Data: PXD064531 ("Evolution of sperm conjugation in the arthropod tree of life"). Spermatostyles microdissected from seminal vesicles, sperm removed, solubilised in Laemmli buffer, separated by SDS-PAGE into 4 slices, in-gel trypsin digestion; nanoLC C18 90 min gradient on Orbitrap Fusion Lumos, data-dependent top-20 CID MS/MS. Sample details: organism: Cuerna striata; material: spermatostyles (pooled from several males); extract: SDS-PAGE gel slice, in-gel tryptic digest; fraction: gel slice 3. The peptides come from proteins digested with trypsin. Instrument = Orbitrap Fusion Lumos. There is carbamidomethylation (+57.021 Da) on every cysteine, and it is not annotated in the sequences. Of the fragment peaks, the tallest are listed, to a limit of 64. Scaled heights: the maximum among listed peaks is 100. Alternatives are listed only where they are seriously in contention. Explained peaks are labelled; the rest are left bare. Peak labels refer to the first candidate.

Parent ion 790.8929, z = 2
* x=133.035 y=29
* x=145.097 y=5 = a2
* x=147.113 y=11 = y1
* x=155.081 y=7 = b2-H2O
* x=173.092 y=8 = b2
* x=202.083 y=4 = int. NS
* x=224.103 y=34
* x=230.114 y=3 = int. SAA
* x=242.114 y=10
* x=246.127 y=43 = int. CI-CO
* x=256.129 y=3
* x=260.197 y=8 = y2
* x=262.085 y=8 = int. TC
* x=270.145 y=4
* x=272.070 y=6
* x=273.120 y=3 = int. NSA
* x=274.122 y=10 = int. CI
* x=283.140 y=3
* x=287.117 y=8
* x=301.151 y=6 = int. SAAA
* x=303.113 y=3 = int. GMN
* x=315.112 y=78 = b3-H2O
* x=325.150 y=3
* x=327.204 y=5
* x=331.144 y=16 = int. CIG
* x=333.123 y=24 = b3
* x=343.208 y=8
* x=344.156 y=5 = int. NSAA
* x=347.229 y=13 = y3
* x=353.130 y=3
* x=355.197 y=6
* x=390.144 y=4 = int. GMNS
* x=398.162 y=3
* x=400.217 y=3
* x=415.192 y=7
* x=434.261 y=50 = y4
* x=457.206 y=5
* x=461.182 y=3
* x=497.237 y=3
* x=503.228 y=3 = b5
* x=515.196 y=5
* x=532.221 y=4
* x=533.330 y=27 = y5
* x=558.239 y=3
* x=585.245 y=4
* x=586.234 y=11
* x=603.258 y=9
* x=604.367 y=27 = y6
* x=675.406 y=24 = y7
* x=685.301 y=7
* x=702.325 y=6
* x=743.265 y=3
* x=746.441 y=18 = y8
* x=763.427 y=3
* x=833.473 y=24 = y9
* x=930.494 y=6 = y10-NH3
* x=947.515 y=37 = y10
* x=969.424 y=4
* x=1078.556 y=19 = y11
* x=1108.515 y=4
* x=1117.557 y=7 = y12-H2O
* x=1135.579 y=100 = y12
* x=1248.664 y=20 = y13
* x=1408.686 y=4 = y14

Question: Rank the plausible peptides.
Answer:
1. ATCIGMNSAAAVSSLK 99%

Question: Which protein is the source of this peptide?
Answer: Proteasome subunit alpha type (g.11720, A0A1B6GUW9, Cuerna arida), residues 161 to 176.

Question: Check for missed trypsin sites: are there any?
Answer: The peptide contains none.

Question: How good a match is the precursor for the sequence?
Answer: Using the theoretical m/z of 790.8922, one obtains an error of +0.9 ppm.